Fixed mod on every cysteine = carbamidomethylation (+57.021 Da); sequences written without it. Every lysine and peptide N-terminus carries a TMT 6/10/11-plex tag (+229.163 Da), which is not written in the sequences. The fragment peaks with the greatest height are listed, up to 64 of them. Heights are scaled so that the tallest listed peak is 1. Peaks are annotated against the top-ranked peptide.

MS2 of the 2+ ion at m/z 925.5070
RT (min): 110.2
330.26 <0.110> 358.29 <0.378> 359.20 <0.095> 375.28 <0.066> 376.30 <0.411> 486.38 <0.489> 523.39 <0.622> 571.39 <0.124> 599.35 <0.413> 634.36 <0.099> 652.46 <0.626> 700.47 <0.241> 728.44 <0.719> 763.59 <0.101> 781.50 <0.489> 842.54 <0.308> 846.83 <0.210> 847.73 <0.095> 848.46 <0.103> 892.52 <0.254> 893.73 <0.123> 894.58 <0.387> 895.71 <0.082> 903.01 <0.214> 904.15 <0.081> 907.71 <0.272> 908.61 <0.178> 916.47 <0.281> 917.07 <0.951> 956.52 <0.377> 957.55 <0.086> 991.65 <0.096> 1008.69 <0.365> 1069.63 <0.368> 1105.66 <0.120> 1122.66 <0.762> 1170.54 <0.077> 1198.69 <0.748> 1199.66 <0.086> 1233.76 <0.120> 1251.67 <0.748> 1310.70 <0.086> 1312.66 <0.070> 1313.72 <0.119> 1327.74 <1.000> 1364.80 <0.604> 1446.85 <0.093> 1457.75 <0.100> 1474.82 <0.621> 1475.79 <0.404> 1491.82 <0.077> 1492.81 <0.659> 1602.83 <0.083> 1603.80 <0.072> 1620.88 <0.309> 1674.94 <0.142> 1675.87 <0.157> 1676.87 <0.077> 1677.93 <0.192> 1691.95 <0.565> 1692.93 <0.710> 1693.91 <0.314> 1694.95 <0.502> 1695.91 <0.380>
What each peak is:
y1	376.30
y2	523.39
y3	652.46
y4	781.50
y5	894.58
y6	1008.69
y7	1122.66
y8	1251.67
y9	1364.80
y10	1492.81
b1	358.29
b2	486.38
b3	599.35
b4	728.44
b5	842.54
b6	956.52
b7	1069.63
b8	1198.69
b9	1327.74
b10	1474.82
y3-H2O	634.36
y6-NH3	991.65
y7-NH3	1105.66
y8-H2O	1233.76
b9-NH3	1310.70
b10-NH3	1457.75
a1	330.26
a3	571.39
a4	700.47
precursor-H2O++	916.47
b1 iso1	359.20
y5 iso1	895.71
b6 iso1	957.55
b8 iso1	1199.66
b10 iso1	1475.79
Proposed sequence: QQLENNLEEFK 99%
Modified residues: only the fixed ones; Molecular formula: C76[13C]8H134N18[15N]2O26; Theoretical neutral mass: 1848.9987 Da; Explained intensity: 67%; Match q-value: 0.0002; Source protein: Centromere protein F (CENPF, P49454)

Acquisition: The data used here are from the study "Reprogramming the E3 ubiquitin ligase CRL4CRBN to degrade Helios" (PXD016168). The sample analysed here came from Homo sapiens. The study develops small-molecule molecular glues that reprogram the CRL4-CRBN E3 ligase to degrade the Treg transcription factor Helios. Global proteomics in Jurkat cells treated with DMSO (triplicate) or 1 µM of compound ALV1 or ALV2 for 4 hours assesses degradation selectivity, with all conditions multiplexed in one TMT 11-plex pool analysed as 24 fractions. Experimental condition: run type: fraction series; strain: Jurkat; material: cells; health: T-cell acute lymphoblastic leukemia cell line; time: 4 hours; tmt channels: vehicle (DMSO) x3, ALV1 1 µM, ALV2 1 µM; fraction: 15. Digestion enzyme: trypsin. Run on Orbitrap Fusion Lumos, fragmented with CID. Fragment m/z values are accurate only to about 0.5.